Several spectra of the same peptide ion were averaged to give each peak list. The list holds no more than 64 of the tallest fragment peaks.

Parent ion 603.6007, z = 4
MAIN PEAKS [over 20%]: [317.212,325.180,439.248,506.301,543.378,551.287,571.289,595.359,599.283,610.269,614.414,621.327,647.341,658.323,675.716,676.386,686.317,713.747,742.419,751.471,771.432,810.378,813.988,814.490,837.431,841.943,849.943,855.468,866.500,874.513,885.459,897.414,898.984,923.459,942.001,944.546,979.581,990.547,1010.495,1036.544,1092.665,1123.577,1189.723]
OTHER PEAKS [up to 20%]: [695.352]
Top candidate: VSSLFNHPNLLPLLDHAIIAVK
Conf.: firm, 99%
Theoretical neutral mass: 2410.3737 Da
Assignments: 317.212 -> y3, 325.180 -> internal-PNL, 439.248 -> internal-PLLD, 543.378 -> y5, 595.359 -> y11++, 614.414 -> y6, 647.341 -> internal-PLLDHA, 675.716 -> y18+++, 742.419 -> y20+++, 751.471 -> y7, 771.432 -> y21+++, 813.988 -> y15++, 814.490 -> y15++ M+1, 866.500 -> y8, 979.581 -> y9, 1092.665 -> y10, 1189.723 -> y11

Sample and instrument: Species: Zea mays. Note that fragmentation was by CID.